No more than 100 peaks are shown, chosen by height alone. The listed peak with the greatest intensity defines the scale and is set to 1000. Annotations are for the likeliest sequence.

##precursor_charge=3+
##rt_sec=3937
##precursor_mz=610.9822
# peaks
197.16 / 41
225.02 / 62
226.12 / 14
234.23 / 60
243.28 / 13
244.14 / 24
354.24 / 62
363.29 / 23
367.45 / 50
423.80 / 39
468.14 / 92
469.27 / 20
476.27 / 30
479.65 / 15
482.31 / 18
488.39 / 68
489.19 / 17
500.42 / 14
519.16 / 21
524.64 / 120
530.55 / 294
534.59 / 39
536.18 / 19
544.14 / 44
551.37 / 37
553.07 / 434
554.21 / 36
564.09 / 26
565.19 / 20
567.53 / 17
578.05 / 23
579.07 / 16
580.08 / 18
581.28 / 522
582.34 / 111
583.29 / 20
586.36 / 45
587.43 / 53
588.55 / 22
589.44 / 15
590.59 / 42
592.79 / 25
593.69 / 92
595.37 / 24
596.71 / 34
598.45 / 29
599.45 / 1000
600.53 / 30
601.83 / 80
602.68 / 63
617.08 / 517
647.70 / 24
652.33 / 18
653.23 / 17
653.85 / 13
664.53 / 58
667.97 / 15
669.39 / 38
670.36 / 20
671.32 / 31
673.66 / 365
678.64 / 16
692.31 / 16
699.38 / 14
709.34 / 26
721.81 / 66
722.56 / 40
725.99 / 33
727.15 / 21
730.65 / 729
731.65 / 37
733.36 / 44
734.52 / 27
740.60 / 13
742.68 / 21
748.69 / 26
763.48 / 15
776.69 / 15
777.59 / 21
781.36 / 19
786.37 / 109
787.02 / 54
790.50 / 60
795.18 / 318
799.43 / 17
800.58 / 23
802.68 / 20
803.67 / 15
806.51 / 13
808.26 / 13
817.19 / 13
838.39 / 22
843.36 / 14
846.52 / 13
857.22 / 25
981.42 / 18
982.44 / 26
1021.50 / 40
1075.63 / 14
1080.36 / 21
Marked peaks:
y2: 234.23
y4: 476.27
y6: 733.36
y7^2: 423.80
y8^2: 488.39
y9^2: 553.07
y10^2: 617.08
y11^2: 673.66
y12^2: 730.65
y13^2: 795.18
y13^3: 530.55
b5: 599.45
b4-18: 468.14
b5-18: 581.28
b6-18: 709.34
y13-18^3 or y13-17^3: 524.64
y13-17^2 or y13-18^2: 786.37
b4-18 iso1: 469.27
b5-18 iso1: 582.34
b5 iso1: 600.53
y6 iso1: 734.52
Best hit: EIENIQEELKEIESK 99%
Elemental formula: C78H131N19O31 | Monoisotopic mass: 1829.9258 Da | Share of listed intensity explained: 69% | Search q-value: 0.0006 | Precursor neutral mass: 1829.925 Da | Stretches of unproven order: E1-I2, K10-E11, I12-E13, S14-K15

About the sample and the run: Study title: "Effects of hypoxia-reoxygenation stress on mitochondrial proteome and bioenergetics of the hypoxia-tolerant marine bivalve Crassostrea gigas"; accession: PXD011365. The biological source of the sample is Magallana gigas. Conditions of this sample: material: gill mitochondria. Proteins were subjected to digestion with trypsin. The spectra were recorded with CID fragmentation. MS2 resolution: low (0.5 m/z tolerance).